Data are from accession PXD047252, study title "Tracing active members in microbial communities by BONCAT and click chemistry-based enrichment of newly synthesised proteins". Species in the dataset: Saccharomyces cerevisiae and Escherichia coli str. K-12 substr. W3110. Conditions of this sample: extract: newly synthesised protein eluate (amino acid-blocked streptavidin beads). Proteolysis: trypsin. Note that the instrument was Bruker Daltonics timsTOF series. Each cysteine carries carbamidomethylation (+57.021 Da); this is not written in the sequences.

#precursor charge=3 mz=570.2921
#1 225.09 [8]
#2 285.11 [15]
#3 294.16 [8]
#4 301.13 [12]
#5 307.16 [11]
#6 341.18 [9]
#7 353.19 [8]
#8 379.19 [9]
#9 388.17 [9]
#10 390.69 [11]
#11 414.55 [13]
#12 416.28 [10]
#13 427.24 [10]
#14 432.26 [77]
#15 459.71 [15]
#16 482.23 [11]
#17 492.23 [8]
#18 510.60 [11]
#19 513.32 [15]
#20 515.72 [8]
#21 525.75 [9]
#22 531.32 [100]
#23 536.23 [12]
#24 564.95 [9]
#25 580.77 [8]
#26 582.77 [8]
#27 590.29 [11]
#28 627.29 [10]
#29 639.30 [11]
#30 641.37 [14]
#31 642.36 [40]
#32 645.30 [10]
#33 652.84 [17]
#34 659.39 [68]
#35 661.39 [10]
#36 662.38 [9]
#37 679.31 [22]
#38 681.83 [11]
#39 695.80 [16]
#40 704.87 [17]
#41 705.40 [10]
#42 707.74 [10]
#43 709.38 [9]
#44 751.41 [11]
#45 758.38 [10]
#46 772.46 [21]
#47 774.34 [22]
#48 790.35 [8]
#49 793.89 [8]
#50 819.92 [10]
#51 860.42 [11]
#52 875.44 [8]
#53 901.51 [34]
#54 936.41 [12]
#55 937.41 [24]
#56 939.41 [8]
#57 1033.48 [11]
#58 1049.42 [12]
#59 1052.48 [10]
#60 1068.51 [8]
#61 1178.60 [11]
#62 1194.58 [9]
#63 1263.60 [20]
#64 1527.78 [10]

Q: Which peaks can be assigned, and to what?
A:
  432.26 y4
  531.32 y5 +V
  659.39 y6 +Q
  772.46 y7 +L
  901.51 y8 +E
  704.87 y12++
  301.13 b2 +YH
  679.31 b5 +SKY
  937.41 b7 +EE
  525.75 b8++ +L
  639.30 b10++ +QV
  513.32 y5-H2O
  641.37 y6-H2O
  642.36 y6-NH3
  652.84 y11-NH3++
  1527.78 y13-H2O
  790.35 b6-H2O
  1033.48 b8-NH3
  580.77 b9-H2O++
  353.19 int. HSK

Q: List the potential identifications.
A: YHSKYEELQVTVGR
Confidence in the match: near certain, 99%
Alternatives: -

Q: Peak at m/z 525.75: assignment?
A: The peak at m/z 525.75 is assigned to b8++, which represents the first 8 residues (YHSKYEEL), charge 2+.

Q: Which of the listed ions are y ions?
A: y4, y5, y6, y7, y8 and y12.

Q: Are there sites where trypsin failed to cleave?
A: It contains 1, located after K4.